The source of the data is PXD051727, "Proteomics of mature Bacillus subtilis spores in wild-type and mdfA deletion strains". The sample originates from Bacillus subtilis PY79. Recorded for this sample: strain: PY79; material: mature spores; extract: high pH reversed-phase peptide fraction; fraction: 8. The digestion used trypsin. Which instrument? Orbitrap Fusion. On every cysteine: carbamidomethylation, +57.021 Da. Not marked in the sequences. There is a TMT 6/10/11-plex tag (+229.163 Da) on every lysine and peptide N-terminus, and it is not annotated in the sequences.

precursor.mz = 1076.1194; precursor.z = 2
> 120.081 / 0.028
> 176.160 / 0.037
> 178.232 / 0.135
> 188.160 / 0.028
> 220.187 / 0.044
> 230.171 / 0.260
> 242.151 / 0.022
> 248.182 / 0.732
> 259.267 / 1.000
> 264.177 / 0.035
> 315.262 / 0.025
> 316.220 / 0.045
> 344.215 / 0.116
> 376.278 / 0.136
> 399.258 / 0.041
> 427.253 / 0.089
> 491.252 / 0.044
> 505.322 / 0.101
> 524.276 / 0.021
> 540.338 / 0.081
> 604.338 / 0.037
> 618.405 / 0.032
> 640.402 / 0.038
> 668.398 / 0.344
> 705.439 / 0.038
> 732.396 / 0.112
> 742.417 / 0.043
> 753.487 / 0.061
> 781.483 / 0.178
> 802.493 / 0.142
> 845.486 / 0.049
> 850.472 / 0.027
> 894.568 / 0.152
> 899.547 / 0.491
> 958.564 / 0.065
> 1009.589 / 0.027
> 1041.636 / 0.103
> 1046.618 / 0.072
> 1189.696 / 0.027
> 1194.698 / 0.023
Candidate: NM[+15.9949]LQIIFFPPSIEK, firm
Elemental formula: C96[13C]8H165N19[15N]2O25S; Calculated monoisotopic mass: 2150.2215 Da; Precursor mass error: +1.3 ppm; Intensity explained: 54%; Bonds covered: 13 of 13; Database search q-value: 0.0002; Protein match: Uncharacterized protein YhzB (yhzB, O31588)
Ion assignments: Imm-F at 120.08; cleaved tag at 230.17; a_1 at 316.22; b_1 at 344.22; y_1 at 376.28; b_2-CH4SO at 427.25; b_2 at 491.25; y_2 at 505.32; int(PPSIE) at 524.28; b_3-CH4SO at 540.34; b_3 at 604.34; y_3 at 618.41; b_4-CH4SO at 668.40; y_4 at 705.44; b_4 at 732.40; b_5-CH4SO at 781.48; y_5 at 802.49; b_5 at 845.49; b_6-CH4SO at 894.57; y_6 at 899.55; b_6 at 958.56; b_7-CH4SO at 1041.64; y_7 at 1046.62